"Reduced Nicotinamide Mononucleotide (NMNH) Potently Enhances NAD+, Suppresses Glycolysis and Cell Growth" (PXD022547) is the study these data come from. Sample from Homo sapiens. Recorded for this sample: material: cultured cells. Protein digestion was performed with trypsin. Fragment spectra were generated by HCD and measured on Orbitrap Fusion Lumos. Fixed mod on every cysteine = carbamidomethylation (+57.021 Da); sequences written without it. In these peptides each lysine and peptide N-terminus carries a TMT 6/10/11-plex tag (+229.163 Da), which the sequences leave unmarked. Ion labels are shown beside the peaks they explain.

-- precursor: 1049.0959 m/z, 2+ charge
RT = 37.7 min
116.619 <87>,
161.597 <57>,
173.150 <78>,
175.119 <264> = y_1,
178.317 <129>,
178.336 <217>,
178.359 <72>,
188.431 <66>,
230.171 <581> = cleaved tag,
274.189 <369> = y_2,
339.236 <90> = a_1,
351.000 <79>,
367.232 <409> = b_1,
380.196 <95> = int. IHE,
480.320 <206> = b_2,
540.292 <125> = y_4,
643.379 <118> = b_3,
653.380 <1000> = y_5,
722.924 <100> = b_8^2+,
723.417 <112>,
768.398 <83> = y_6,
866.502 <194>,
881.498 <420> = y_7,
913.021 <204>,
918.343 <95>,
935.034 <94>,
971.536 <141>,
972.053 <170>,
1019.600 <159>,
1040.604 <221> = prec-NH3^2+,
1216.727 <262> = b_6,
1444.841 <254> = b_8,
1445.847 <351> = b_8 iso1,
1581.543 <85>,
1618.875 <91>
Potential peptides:
- HLYTKDIDIHEVR (0.99)
Modified residues: only the fixed ones; Precursor mass error: -0.6 ppm; Explained intensity: 70%; Backbone bonds with an ion: 9 of 12; Source protein: Heterogeneous nuclear ribonucleoprotein U (HNRNPU, Q00839); Protein positions: 348-360; Observed mass: 2096.177 Da